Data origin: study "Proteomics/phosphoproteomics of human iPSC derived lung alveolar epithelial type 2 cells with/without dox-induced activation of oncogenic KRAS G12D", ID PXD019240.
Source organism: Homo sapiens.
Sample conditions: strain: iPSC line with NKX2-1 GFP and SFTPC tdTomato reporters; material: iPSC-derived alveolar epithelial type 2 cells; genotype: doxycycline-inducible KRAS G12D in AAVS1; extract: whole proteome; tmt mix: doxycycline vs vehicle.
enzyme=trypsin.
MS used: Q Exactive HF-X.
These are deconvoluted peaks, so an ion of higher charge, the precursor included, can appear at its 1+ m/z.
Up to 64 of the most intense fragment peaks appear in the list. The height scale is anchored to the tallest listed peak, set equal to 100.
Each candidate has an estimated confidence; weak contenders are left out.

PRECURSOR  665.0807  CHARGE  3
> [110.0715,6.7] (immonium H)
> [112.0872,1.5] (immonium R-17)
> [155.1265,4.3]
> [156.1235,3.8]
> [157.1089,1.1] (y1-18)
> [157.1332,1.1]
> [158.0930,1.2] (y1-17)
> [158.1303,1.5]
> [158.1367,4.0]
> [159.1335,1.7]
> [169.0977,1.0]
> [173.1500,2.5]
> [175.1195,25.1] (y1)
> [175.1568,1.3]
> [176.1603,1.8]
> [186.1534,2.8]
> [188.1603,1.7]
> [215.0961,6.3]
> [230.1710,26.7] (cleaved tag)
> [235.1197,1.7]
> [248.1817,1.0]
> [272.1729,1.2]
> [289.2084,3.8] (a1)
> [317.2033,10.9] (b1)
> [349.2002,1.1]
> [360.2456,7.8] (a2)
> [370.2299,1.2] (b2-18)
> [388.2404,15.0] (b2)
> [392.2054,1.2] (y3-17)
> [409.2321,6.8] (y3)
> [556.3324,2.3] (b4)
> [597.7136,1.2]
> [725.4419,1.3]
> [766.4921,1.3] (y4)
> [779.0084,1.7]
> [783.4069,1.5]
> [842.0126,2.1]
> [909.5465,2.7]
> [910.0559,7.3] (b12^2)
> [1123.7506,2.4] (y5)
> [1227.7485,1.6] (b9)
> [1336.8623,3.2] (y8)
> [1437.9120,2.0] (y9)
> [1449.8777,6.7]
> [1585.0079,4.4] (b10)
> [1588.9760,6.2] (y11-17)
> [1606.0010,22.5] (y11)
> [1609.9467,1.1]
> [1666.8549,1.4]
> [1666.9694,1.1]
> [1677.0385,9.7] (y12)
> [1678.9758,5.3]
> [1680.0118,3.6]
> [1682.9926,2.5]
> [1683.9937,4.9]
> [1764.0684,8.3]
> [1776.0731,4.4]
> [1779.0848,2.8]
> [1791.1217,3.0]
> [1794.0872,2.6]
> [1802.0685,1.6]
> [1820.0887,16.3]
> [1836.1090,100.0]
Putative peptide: (tmt)-SAPATGGVK(tmt)K(tmt)PHR (confidence 0.99)
Theoretical neutral mass: 1992.2201 Da
Share of listed intensity explained: 44%
Bond coverage: 8 of 12
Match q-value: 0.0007
Neutral mass: 1992.220 Da
Residues the ladder does not order: P3-A4, G6-V8, P11-H12